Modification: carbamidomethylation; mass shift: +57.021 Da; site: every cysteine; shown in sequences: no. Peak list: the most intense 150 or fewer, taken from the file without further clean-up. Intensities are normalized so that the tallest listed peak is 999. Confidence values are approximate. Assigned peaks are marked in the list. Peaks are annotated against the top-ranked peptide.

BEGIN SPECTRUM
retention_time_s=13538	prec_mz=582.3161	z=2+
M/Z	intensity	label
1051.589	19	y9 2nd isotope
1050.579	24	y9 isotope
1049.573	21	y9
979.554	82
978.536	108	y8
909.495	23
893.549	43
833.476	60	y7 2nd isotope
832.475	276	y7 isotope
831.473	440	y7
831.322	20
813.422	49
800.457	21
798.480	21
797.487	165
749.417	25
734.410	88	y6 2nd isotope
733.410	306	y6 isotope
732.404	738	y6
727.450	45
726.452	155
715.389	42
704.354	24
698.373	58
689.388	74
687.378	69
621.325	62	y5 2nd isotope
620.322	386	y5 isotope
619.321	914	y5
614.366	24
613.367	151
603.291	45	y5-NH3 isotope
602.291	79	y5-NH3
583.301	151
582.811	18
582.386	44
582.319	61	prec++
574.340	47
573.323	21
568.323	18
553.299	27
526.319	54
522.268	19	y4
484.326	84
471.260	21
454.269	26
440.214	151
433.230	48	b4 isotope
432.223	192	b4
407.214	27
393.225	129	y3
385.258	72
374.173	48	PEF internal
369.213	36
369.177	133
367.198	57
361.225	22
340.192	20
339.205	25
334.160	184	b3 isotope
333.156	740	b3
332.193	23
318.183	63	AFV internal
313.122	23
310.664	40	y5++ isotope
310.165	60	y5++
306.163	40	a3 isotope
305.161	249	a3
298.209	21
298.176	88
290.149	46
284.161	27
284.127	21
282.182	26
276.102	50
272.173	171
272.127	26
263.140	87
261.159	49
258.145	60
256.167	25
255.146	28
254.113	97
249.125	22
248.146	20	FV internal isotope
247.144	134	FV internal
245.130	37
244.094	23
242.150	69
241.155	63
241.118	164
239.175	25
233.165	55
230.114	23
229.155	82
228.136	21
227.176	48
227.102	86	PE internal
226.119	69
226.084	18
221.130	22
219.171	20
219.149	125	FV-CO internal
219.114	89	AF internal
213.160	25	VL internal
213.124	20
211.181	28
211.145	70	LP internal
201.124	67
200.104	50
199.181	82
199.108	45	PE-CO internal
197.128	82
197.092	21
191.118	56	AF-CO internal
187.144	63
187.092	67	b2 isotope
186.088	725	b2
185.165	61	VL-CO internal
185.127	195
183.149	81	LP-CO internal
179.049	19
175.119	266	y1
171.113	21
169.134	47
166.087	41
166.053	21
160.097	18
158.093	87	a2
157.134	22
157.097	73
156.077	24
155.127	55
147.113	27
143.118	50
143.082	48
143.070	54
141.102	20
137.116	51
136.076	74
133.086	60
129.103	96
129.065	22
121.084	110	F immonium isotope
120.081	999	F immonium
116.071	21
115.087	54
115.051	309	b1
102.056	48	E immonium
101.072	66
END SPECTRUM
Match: (carb)-AAFVLPEFAR (prob. 99%)
Precursor error: +3.6 ppm | Bonds covered: 8 of 9 | Protein: Spermidine synthase (SRM, P19623) | Location: 286-295 | Taxon: Homo sapiens | Neutral mass: 1162.618 Da

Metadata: This sample is of Homo sapiens origin. The sample: material: formalin-fixed paraffin-embedded tumor tissue; clinical group: diffuse large B-cell lymphoma; mixed: patient tumor and super-SILAC cell line standard; extract: tryptic peptides, strong anion exchange fractionation. Enzymatic digestion was performed using trypsin. The method of fragmentation was HCD.